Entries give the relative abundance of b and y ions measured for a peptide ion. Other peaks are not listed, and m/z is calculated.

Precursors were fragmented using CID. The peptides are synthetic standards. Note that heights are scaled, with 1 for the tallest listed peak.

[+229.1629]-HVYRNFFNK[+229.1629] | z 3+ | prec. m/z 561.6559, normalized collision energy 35
1193.642;0.020 b7 / 1054.599;0.010 y6 / 1046.573;0.010 b6 / 899.505;0.100 b5 / 898.498;0.230 y5 / 785.462;0.120 b4 /
784.456;0.200 y4 / 658.869;1.000 y8++ / 654.346;0.560 b8++ / 637.387;0.590 y3 / 629.361;0.220 b3 / 609.335;0.330 y7++ /
597.325;0.200 b7++ / 527.803;0.120 y6++ / 523.790;0.160 b6++ / 490.319;0.790 y2 / 466.298;0.370 b2 / 450.256;0.270 b5++ /
449.753;0.050 y5++ / 393.235;0.340 b4++ / 392.731;0.050 y4++ / 376.276;0.900 y1 / 367.229;0.340 b1 / 319.197;0.030 y3++ /
315.184;0.050 b3++ / 233.652;0.040 b2++ / 188.642;0.030 y1++

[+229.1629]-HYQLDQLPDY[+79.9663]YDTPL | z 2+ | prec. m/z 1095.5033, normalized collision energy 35
1961.852;0.050 b13 / 1860.804;0.110 b12 / 1745.777;0.050 b11 / 1582.714;0.100 b10 / 1532.656;0.010 y12 / 1419.572;0.260 y11 /
1339.684;0.070 b9 / 1304.545;0.030 y10 / 1224.657;0.080 b8 / 1176.486;0.020 y9 / 1127.605;1.000 b7 / 1063.402;0.390 y8 /
1029.956;0.070 b14++ / 1014.521;0.170 b6 / 981.430;0.790 b13++ / 966.349;0.380 y7 / 930.906;0.860 b12++ / 886.462;0.130 b5 /
873.392;0.230 b11++ / 851.322;0.090 y6 / 791.861;0.190 b10++ / 771.435;0.120 b4 / 670.346;0.060 b9++ / 658.351;0.090 b3 /
608.293;0.040 y5 / 564.306;0.050 b7++ / 530.292;0.020 b2 / 445.229;0.030 y4 / 330.202;0.020 y3

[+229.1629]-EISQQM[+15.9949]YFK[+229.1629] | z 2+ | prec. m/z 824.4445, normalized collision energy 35
1289.676;0.315 y8 / 1272.613;0.343 b8 / 1176.592;0.603 y7 / 1125.545;0.274 b7 / 1089.560;0.219 y6 / 962.481;0.356 b6 /
961.501;0.301 y5 / 833.443;0.164 y4 / 687.387;0.877 b4 / 686.407;0.630 y3 / 645.342;0.123 y8++ / 559.329;0.452 b3 /
545.284;0.014 y6++ / 523.344;0.740 y2 / 472.297;0.973 b2 / 417.225;0.014 y4++ / 376.276;1.000 y1 / 359.213;0.959 b1